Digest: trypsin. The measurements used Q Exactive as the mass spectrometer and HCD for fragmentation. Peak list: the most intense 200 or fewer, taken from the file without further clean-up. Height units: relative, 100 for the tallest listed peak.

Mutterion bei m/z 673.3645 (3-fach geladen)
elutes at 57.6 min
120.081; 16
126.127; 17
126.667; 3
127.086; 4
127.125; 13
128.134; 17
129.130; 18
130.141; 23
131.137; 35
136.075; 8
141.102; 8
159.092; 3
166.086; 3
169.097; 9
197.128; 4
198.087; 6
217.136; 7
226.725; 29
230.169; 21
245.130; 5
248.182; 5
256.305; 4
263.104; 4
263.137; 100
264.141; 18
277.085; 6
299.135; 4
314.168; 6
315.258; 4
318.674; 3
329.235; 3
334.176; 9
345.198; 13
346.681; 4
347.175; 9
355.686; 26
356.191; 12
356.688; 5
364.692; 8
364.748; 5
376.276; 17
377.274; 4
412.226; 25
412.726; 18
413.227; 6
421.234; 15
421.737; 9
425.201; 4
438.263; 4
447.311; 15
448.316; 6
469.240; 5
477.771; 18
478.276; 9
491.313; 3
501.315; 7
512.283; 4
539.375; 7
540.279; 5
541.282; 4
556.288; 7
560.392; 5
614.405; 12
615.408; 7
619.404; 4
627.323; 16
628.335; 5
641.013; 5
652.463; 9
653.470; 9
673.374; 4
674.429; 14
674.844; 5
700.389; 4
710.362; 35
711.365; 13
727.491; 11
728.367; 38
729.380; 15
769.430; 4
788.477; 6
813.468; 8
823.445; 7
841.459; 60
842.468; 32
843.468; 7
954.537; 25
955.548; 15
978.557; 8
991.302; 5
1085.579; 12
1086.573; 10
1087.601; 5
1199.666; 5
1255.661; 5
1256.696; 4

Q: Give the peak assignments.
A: 166.09 -> y1 +F, 263.14 -> y2 +P, 334.18 -> y3 +A, 345.20 -> b1 +(+229.16)-D, 556.29 -> b3 +PN, 627.32 -> b4 +A, 728.37 -> b5 +T, 841.46 -> b6 +I, 954.54 -> b7 +I, 1085.58 -> b8 +M, 1255.66 -> b10 +LG, 245.13 -> y2-H2O, 710.36 -> b5-H2O, 823.45 -> b6-H2O, 813.47 -> a6, 141.10 -> int. AP-CO, 169.10 -> int. AP, 120.08 -> F immonium, 230.17 -> tag ion, 126.13 -> reporter, 127.13 -> reporter, 128.13 -> reporter, 129.13 -> reporter, 130.14 -> reporter, 131.14 -> reporter, 264.14 -> y2 isotope, 628.34 -> b4 isotope, 711.37 -> b5-H2O isotope, 729.38 -> b5 isotope, 842.47 -> b6 isotope, 843.47 -> b6 2nd isotope, 955.55 -> b7 isotope, 1086.57 -> b8 isotope

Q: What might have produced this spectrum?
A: (+229.16)-DPNATIIMLGTGTGIAPF, very strong

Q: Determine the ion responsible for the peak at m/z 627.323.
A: Peak m/z 627.323 -> b4: the first 4 residues (DPNA), charge 1+.

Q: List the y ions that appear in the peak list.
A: y1, y2 and y3.

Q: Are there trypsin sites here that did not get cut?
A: No.

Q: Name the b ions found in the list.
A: b1, b3, b4, b5, b6, b7, b8 and b10.